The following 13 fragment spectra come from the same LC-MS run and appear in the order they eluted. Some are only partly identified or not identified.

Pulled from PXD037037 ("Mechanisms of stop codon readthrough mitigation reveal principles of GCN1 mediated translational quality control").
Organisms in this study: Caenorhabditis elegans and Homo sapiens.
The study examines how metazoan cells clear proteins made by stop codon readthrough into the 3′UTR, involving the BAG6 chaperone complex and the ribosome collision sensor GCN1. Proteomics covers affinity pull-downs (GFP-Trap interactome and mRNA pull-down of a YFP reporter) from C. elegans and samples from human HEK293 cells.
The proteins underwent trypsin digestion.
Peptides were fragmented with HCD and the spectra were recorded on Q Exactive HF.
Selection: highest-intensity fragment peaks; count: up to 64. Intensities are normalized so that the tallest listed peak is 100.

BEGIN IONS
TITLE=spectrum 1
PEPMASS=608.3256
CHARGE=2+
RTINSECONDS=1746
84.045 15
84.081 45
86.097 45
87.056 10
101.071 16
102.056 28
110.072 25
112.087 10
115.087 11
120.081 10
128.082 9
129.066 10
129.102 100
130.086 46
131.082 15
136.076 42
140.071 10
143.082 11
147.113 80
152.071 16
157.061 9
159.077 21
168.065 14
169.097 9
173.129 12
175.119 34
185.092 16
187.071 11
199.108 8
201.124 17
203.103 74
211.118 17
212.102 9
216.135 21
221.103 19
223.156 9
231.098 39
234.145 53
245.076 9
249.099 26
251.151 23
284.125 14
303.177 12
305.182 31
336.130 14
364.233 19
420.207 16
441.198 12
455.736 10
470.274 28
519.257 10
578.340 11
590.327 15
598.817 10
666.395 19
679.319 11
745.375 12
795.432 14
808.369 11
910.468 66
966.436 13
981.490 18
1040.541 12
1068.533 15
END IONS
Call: ARIEPVEDASK isolated at M+1 (high)
Formula: C51H87N15O19
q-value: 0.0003
Fragment ions: 129.102 is y1-H2O+, 147.113 is y1+, 910.468 is b8+, 234.145 is y2+, 130.086 is y1-NH3+, 86.097 is imm. L/I, 84.081 is imm. K-NH3, 305.182 is y3+, 102.056 is imm. E, 470.274 is b4+, 216.135 is y2-H2O+, 666.395 is b6+, 211.118 is b2-NH3+, 420.207 is y4+, 84.045 is imm. E-H2O, 1068.533 is b10+, 795.432 is b7+, 745.375 is y7+, 441.198 is internal PVED, 1040.541 is a10+, 455.736 is b8++, 112.087 is imm. R-NH3, 598.817 is precursor-H2O++

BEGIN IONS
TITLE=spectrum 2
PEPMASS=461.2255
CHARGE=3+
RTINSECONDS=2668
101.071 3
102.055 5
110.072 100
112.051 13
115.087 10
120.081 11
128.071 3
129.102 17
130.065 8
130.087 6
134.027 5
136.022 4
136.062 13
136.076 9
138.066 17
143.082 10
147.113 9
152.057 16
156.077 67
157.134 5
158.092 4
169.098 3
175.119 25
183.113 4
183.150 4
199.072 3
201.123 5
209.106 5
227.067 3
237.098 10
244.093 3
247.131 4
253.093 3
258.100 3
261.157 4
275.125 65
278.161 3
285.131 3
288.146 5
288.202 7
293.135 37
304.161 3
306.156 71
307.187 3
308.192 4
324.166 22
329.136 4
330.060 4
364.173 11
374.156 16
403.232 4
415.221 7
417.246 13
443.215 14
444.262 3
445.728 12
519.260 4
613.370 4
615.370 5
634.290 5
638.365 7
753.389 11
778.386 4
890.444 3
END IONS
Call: LDDFHDSTFKR isolated at M+1 (fairly high)
Formula: C61H89N17O20
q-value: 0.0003
Fragment ions: 110.072 is imm. H, 175.119 is y1+, 445.728 is y7++, 120.081 is imm. F, 753.389 is y6+, 638.365 is y5+, 634.290 is y10++, 201.123 is a2+, 158.092 is y1-NH3+, 519.260 is y8++, 890.444 is y7+

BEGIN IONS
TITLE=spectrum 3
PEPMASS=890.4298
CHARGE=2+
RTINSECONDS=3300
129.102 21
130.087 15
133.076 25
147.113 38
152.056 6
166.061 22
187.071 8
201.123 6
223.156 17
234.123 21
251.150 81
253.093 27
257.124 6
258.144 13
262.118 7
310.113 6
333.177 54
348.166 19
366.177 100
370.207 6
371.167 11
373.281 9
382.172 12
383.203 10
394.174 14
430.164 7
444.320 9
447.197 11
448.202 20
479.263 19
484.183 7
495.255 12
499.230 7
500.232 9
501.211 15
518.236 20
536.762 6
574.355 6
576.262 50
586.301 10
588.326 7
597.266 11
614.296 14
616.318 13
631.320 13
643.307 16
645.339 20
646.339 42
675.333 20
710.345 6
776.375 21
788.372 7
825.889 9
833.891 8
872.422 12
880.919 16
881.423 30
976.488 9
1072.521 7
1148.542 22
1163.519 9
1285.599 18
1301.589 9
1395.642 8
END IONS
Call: LHDLH(ox)GDSITVGADGEK (low)
Fragment ions: 366.177 is b3+, 251.150 is b2+, 333.177 is y3+, 576.262 is y6+, 147.113 is y1+, 881.423 is precursor-H2O++, 253.093 is internal HD, 1148.542 is y12+, 129.102 is y1-H2O+, 776.375 is y8+, 448.202 is y4+, 675.333 is y7+, 348.166 is b3-H2O+, 479.263 is b4+, 223.156 is a2+, 130.087 is y1-NH3+, 614.296 is b5-H2O+, 631.320 is b12++, 258.144 is y2-H2O+, 872.422 is y9-NH3+, 382.172 is internal DLH(ox), 976.488 is y10+, 1301.589 is y13+, 187.071 is internal AD, 833.891 is y16++, 201.123 is internal SI

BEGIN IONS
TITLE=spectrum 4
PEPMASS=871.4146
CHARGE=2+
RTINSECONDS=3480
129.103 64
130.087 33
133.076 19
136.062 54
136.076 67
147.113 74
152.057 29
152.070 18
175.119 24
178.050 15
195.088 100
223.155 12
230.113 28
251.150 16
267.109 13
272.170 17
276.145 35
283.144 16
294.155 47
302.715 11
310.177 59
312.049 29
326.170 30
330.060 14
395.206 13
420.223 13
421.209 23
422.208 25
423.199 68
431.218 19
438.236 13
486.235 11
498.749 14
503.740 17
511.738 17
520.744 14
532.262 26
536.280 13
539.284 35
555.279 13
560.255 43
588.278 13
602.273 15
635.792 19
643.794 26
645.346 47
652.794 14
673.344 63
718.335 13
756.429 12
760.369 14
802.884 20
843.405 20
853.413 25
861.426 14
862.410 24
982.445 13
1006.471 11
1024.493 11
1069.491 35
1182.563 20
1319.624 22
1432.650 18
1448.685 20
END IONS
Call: unassigned

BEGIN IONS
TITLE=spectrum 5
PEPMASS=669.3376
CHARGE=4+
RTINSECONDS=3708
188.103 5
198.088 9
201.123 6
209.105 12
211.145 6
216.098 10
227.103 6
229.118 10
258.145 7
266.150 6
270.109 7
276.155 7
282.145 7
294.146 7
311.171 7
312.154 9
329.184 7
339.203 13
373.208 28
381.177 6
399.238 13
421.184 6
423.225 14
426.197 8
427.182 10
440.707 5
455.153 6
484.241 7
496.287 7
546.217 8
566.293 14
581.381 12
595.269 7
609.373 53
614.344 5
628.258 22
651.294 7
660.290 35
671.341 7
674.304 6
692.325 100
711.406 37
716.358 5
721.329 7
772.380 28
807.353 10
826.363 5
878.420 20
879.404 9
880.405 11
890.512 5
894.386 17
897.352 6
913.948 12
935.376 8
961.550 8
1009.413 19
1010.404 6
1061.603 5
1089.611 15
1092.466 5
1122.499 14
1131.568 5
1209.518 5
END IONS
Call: RIEPLPP(ox)AAQHDSDPDAHPIQPEK (very low); alternatively RIEPLP(ox)PAAQHDSDPDAHPIQPEK (very low)
Fragment ions for the first candidate: 609.373 is b5+, 711.406 is y6+, 373.208 is y3+, 772.380 is b14++, 878.420 is b16++, 1089.611 is b10+, 566.293 is y10++, 399.238 is b3+, 339.203 is internal PIQ, 913.948 is b17++, 581.381 is a5+, 961.550 is b9+, 276.155 is y2+, 496.287 is b4+, 258.145 is y2-H2O+, 484.241 is y4-NH3+, 282.145 is internal PP(ox)A, 671.341 is b12++, 455.153 is internal HDSD, 421.184 is internal PDAH, 890.512 is b8+, 614.344 is y5+, 1131.568 is y10+

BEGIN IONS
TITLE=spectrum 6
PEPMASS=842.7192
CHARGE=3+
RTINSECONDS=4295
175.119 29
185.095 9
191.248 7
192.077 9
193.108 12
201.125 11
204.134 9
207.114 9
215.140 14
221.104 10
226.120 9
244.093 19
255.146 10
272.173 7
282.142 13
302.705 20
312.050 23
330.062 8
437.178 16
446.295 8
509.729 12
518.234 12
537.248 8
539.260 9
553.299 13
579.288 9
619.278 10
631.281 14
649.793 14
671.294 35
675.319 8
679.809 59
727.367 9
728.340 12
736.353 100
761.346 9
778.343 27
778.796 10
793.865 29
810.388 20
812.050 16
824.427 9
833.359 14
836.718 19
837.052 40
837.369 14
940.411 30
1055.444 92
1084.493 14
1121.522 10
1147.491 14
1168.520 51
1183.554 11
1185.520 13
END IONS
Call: AYTGREFDDLPPEQ(deam)QSEAC(cam)RR (very low); alternatively AYTGREFDDLPPEQQ(deam)SEAC(cam)RR (very low)
Fragment ions for the first candidate: 736.353 is y12++, 1055.444 is b9+, 679.809 is y11++, 1168.520 is b10+, 837.052 is precursor-H2O+++ M+1, 671.294 is y11-NH3++, 940.411 is b8+, 793.865 is y13++, 175.119 is y1+, 836.718 is precursor-H2O+++, 631.281 is y10++, 1147.491 is y9-NH3+, 518.234 is y8++, 509.729 is y8-NH3++, 761.346 is y6-NH3+, 207.114 is a2+

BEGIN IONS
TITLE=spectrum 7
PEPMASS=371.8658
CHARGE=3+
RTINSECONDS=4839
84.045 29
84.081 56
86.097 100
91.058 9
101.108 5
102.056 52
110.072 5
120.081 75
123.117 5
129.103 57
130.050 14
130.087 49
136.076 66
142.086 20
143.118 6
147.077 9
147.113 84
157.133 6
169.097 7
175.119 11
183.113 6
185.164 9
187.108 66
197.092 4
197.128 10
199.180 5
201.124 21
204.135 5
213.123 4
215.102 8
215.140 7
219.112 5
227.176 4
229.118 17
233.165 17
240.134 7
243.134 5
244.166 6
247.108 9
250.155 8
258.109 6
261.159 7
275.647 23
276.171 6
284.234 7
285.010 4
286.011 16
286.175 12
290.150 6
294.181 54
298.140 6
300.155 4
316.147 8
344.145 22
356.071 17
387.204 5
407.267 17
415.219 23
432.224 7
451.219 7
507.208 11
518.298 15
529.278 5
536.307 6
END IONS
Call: VK(cm)EYELFK (medium)
Fragment ions: 86.097 is imm. L/I, 147.113 is y1+, 120.081 is imm. F, 136.076 is imm. Y, 129.103 is y1-H2O+, 84.081 is imm. K-NH3, 294.181 is y2+, 102.056 is imm. E, 130.087 is y1-NH3+, 84.045 is imm. E-H2O, 415.219 is b3+, 407.267 is y3+, 233.165 is internal LF-CO, 518.298 is y4-H2O+, 286.175 is b2+, 261.159 is internal LF, 215.140 is internal EL-CO, 276.171 is y2-H2O+, 536.307 is y4+, 243.134 is internal EL, 101.108 is imm. K, 204.135 is y3++

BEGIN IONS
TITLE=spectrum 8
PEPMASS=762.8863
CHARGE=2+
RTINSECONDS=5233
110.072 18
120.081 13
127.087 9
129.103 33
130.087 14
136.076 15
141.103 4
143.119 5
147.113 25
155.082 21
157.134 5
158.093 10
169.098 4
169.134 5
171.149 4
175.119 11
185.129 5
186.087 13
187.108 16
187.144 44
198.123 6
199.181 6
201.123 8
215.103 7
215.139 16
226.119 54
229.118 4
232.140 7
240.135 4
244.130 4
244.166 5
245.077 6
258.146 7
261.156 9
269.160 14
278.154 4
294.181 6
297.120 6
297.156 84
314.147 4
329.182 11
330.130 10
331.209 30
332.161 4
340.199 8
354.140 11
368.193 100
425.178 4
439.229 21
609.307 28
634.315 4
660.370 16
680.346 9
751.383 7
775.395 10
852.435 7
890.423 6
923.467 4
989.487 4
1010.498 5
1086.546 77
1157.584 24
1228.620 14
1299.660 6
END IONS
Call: TINANSATAAPSFMK isolated at M+1 (high)
Formula: C65H106N18O22S
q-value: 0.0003
Fragment ions: 226.119 is internal ATA-H2O, 187.144 is a2+, 129.103 is y1-H2O+, 609.307 is y5+, 147.113 is y1+, 215.139 is b2+, 130.087 is y1-NH3+, 120.081 is imm. F, 329.182 is b3+, 680.346 is y6+, 852.435 is y8+, 751.383 is y7+, 1010.498 is y10+, 244.130 is internal ATA, 240.135 is internal AAP, 278.154 is y2+, 332.161 is internal PSF, 923.467 is y9+

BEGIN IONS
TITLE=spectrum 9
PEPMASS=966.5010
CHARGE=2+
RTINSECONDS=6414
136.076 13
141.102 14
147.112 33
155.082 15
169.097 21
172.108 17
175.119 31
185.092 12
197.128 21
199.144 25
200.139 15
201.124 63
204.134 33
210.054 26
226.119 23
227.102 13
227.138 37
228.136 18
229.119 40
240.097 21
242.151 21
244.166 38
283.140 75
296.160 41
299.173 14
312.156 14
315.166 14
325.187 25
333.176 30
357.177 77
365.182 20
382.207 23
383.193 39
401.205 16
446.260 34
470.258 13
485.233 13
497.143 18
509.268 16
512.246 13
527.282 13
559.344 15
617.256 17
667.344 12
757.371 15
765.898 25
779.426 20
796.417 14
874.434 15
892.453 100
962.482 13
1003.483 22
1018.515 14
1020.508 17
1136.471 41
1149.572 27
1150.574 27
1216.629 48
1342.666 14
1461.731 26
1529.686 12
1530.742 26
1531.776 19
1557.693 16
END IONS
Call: DLQLGSTPVQPQSAQFSK isolated at M+1 (high)
Formula: C84H135N23O29
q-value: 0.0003
Fragment ions: 892.453 is y8+, 357.177 is b3+, 201.124 is a2+, 1216.629 is y11+, 229.119 is b2+, 147.112 is y1+, 1461.731 is y14+, 325.187 is internal PVQ, 1003.483 is y9-NH3+, 1020.508 is y9+, 509.268 is y4+, 874.434 is y8-H2O+, 299.173 is internal QLG, 470.258 is b4+, 512.246 is internal PQSAQ, 527.282 is b5+, 667.344 is y6+

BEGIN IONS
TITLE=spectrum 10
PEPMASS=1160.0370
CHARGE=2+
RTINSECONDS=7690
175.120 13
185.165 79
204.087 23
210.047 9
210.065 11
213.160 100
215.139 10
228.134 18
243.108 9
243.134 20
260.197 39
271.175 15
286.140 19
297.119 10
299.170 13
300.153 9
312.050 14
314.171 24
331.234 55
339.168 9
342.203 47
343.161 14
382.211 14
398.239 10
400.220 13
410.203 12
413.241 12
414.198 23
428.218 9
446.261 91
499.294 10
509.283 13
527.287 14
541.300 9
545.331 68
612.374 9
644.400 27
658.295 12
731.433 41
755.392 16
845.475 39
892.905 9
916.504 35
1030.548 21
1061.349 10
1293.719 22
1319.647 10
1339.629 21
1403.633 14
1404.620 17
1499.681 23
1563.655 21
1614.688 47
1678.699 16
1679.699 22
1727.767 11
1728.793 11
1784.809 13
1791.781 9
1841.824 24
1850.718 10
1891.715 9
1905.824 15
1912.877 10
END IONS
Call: not identified

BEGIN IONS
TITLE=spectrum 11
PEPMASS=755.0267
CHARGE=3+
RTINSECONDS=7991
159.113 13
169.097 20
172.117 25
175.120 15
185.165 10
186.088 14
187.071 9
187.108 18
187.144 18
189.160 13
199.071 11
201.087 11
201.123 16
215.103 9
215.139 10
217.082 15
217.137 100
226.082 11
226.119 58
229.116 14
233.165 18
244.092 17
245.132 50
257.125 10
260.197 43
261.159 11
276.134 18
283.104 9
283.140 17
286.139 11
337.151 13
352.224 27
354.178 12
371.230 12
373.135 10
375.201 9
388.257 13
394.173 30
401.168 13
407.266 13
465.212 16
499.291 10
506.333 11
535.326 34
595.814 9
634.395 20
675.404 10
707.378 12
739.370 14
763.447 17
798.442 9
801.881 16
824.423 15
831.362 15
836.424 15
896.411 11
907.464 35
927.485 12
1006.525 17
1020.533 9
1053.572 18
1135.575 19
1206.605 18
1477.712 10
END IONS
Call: MIIDGDEGPQAEDQEVFQLK isolated at M+1 (high)
Formula: C97H152N24O36S
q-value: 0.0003
Fragment ions: 217.137 is a2+, 245.132 is b2+, 260.197 is y2+, 535.326 is y4+, 634.395 is y5+, 1135.575 is y9+, 1206.605 is y10+, 283.140 is internal GPQ, 1006.525 is y8+, 763.447 is y6+, 831.362 is b8+, 401.168 is internal IDGD, 388.257 is y3+, 371.230 is y3-NH3+, 354.178 is internal GPQA, 286.139 is internal IDG, 373.135 is internal EDQ, 375.201 is internal VFQ

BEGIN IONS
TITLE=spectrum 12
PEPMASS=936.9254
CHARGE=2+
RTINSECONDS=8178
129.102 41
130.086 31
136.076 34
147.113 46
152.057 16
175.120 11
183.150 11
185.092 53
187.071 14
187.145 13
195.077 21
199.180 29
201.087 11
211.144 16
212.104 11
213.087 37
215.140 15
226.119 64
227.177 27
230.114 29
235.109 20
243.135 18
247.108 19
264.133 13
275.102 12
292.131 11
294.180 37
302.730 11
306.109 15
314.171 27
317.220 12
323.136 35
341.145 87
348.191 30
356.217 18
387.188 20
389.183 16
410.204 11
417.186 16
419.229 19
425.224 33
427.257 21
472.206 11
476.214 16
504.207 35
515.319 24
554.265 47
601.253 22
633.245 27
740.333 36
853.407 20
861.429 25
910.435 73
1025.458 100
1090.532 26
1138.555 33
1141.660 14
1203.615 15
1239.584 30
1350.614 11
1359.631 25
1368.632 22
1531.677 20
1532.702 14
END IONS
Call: DPQYETLN(deam)GLGEEMFK isolated at M+1 (fairly high)
Formula: C82H122N18O30S
Fragment ions: 1025.458 is y9+, 341.145 is b3+, 910.435 is y8+, 226.119 is internal PQ, 185.092 is a2+, 554.265 is y4+, 147.113 is y1+, 129.102 is y1-H2O+, 213.087 is b2+, 294.180 is y2+, 740.333 is y6+, 323.136 is b3-H2O+, 504.207 is b4+, 136.076 is imm. Y, 425.224 is y3+, 1138.555 is y10+, 130.086 is y1-NH3+, 1239.584 is y11+, 633.245 is b5+, 1368.632 is y12+, 195.077 is b2-H2O+, 853.407 is y7+, 387.188 is internal TLN(deam)G, 1531.677 is y13+, 476.214 is a4+, 389.183 is internal PQY, 215.140 is internal TL, 187.071 is internal GE, 187.145 is internal TL-CO, 264.133 is internal QY-CO, 1350.614 is y12-H2O+, 292.131 is internal QY

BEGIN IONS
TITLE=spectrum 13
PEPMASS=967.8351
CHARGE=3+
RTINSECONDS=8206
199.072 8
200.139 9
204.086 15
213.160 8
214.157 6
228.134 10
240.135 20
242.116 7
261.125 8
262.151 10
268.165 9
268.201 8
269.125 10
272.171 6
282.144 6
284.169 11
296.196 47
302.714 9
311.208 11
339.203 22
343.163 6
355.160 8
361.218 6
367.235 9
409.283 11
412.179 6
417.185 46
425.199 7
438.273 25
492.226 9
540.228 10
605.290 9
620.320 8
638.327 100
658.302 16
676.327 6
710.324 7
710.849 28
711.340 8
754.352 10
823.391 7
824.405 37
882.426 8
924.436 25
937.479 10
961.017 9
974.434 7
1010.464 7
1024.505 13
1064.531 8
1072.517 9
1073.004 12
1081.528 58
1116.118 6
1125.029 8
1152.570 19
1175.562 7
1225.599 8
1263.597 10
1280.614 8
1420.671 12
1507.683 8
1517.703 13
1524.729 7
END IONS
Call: AAPVVLTSPPTEDTLQQNTLWPEQHK isolated at M+1 (fairly high)
Formula: C129H202N34O42
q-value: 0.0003
Fragment ions: 638.327 is y5+, 1081.528 is y18++, 296.196 is internal PVV, 824.405 is y6+, 438.273 is b5+, 339.203 is b4+, 240.135 is b3+, 1152.570 is y9+, 1024.505 is y17-NH3++, 1073.004 is y18-NH3++, 311.208 is a4+, 284.169 is y2+, 540.228 is internal PPTED, 1263.597 is y10-NH3+, 937.479 is y7+, 268.165 is internal APV, 1072.517 is y18-H2O++, 367.235 is internal APVV, 1125.029 is y19++, 355.160 is internal PEQ, 1280.614 is y10+, 620.320 is y5-H2O+, 213.160 is internal VL, 425.199 is internal PPTE, 1175.562 is y20++, 282.144 is internal SPP